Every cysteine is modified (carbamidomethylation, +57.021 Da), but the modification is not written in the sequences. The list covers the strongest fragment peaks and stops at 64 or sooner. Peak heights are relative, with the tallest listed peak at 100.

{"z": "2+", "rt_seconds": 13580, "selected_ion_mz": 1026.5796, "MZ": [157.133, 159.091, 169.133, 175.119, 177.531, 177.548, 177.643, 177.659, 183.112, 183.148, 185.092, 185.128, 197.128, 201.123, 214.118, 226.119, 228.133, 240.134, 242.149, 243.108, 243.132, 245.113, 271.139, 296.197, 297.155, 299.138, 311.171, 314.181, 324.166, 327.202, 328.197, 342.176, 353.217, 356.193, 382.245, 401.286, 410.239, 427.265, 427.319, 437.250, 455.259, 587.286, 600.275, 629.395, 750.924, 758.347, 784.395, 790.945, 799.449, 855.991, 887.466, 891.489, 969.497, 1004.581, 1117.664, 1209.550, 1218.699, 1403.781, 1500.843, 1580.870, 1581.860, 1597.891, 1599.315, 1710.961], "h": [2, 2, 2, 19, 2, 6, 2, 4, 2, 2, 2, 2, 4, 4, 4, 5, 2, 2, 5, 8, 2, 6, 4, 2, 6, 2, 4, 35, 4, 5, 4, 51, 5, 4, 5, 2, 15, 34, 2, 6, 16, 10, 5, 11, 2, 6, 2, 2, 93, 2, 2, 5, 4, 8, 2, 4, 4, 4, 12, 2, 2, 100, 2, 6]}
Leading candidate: GAGGVIPPNATLIFDVELLR [0.95]; else GAGGVIPPNATLLFDVELLR [0.05]
These differ only by I and L, which have the same mass.
Mods: none | Elemental formula: C94H154N24O27 | Calculated monoisotopic mass: 2051.1415 Da | Share of listed intensity explained: 76% | Precursor neutral mass: 2051.145 Da | Order taken from the database: G1-G4, N9-A10, F14-D15, V16-E17
Peak assignments, taking the likeliest candidate: y1+ = 175.119, int. GGV = 214.118, b4+ = 243.108, int. EL = 243.132, a5+ = 314.181, b5-H2O+ = 324.166, int. GGVI = 327.202, b5+ = 342.176, y3+ = 401.286, a6+ = 427.265, b6-H2O+ = 437.250, b6+ = 455.259, y5+ = 629.395, y13++ = 750.924, y14-NH3++ = 790.945, y14++ = 799.449, y15++ = 855.991, y7+ = 891.489, y8+ = 1004.581, y9+ = 1117.664, y10+ = 1218.699, y12+ = 1403.781, y13+ = 1500.843, y14-NH3+ = 1580.870, y14-NH3+ 13C = 1581.860, y14+ = 1597.891, y15+ = 1710.961

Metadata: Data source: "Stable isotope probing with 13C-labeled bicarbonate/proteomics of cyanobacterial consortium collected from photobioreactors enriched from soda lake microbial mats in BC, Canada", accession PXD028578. This one is from Phormidium sp. OSCR. Digest: trypsin. Fragment spectra were generated by HCD and measured on Q Exactive.